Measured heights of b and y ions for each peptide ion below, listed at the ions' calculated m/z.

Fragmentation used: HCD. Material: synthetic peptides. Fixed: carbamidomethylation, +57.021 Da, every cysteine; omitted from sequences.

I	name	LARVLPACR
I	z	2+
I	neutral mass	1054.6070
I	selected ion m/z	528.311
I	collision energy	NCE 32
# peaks
MZ:175.119; int:799; label:y(1),
MZ:185.128; int:210; label:b(2),
MZ:252.123; int:20; label:y(4)^2,
MZ:277.195; int:20; label:b(5)^2,
MZ:325.721; int:60; label:b(6)^2,
MZ:335.150; int:50; label:y(2),
MZ:341.230; int:400; label:b(3),
MZ:361.240; int:40; label:b(7)^2,
MZ:406.187; int:40; label:y(3),
MZ:436.250; int:190; label:y(7)^2,
MZ:440.298; int:120; label:b(4),
MZ:441.255; int:60; label:b(8)^2,
MZ:471.769; int:110; label:y(8)^2,
MZ:503.239; int:999; label:y(4),
MZ:553.382; int:639; label:b(5),
MZ:616.324; int:629; label:y(5),
MZ:650.435; int:30; label:b(6),
MZ:715.392; int:649; label:y(6),
MZ:721.472; int:430; label:b(7),
MZ:881.503; int:280; label:b(8)
$$$$

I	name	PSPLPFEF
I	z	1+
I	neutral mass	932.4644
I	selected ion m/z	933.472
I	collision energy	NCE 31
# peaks
MZ:185.092; int:160; label:b(2),
MZ:282.145; int:150; label:b(3),
MZ:295.129; int:90; label:y(2),
MZ:395.229; int:260; label:b(4),
MZ:442.197; int:80; label:y(3),
MZ:539.250; int:999; label:y(4),
MZ:639.350; int:40; label:b(6),
MZ:652.334; int:50; label:y(5),
MZ:749.387; int:180; label:y(6),
MZ:768.393; int:70; label:b(7)
$$$$

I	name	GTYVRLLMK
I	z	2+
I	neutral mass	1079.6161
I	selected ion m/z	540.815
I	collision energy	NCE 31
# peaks
MZ:147.113; int:929; label:y(1),
MZ:159.076; int:140; label:b(2),
MZ:278.153; int:549; label:y(2),
MZ:345.700; int:60; label:b(6)^2,
MZ:461.781; int:450; label:y(7)^2,
MZ:512.305; int:140; label:y(8)^2,
MZ:577.309; int:220; label:b(5),
MZ:660.423; int:220; label:y(5),
MZ:690.393; int:340; label:b(6),
MZ:759.491; int:340; label:y(6),
MZ:803.477; int:999; label:b(7),
MZ:922.554; int:539; label:y(7),
MZ:934.518; int:929; label:b(8)
$$$$

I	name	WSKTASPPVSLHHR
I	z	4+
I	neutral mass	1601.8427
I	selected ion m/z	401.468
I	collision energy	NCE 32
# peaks
MZ:156.593; int:20; label:y(2)^2,
MZ:175.119; int:380; label:y(1),
MZ:225.122; int:140; label:y(3)^2,
MZ:274.119; int:20; label:b(2),
MZ:281.664; int:40; label:y(4)^2,
MZ:282.496; int:20; label:y(7)^3,
MZ:312.178; int:330; label:y(2),
MZ:314.847; int:180; label:y(8)^3,
MZ:325.180; int:200; label:y(5)^2,
MZ:343.858; int:10; label:y(9)^3,
MZ:374.714; int:150; label:y(6)^2,
MZ:401.219; int:220; label:y(11)^3,
MZ:423.241; int:879; label:y(7)^2,
MZ:431.231; int:10; label:b(12)^3,
MZ:449.237; int:350; label:y(3),
MZ:471.767; int:819; label:y(8)^2,
MZ:503.261; int:30; label:b(4),
MZ:515.283; int:80; label:y(9)^2,
MZ:550.802; int:10; label:y(10)^2,
MZ:562.321; int:160; label:y(4),
MZ:574.298; int:40; label:b(5),
MZ:601.325; int:20; label:y(11)^2,
MZ:649.353; int:999; label:y(5),
MZ:661.330; int:50; label:b(6),
MZ:748.421; int:340; label:y(6),
MZ:758.383; int:20; label:b(7),
MZ:845.474; int:470; label:y(7),
MZ:942.527; int:60; label:y(8),
MZ:1029.559; int:30; label:y(9)
$$$$

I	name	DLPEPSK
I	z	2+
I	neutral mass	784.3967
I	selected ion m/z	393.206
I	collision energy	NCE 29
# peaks
MZ:147.113; int:220; label:y(1),
MZ:229.118; int:100; label:b(2),
MZ:234.145; int:100; label:y(2),
MZ:279.150; int:330; label:y(5)^2,
MZ:331.198; int:999; label:y(3),
MZ:460.240; int:70; label:y(4),
MZ:557.293; int:549; label:y(5)
$$$$

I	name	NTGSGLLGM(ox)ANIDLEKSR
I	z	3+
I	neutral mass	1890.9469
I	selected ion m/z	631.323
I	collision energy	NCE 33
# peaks
MZ:175.119; int:390; label:y(1),
MZ:216.098; int:849; label:b(2),
MZ:262.151; int:230; label:y(2),
MZ:273.119; int:60; label:b(3),
MZ:316.690; int:30; label:y(5)^2,
MZ:360.151; int:40; label:b(4),
MZ:390.246; int:320; label:y(3),
MZ:487.767; int:110; label:y(8)^2,
MZ:519.289; int:350; label:y(4),
MZ:523.285; int:210; label:y(9)^2,
MZ:530.257; int:40; label:b(6),
MZ:596.803; int:230; label:y(10)^2,
MZ:625.314; int:869; label:y(11)^2,
MZ:632.373; int:539; label:y(5),
MZ:681.856; int:759; label:y(12)^2,
MZ:738.398; int:110; label:y(13)^2,
MZ:747.400; int:999; label:y(6),
MZ:766.909; int:260; label:y(14)^2,
MZ:810.425; int:170; label:y(15)^2,
MZ:838.935; int:300; label:y(16)^2,
MZ:860.484; int:420; label:y(7),
MZ:974.527; int:480; label:y(8),
MZ:1045.564; int:490; label:y(9),
MZ:1192.599; int:40; label:y(10),
MZ:1249.620; int:320; label:y(11),
MZ:1362.705; int:50; label:y(12)
$$$$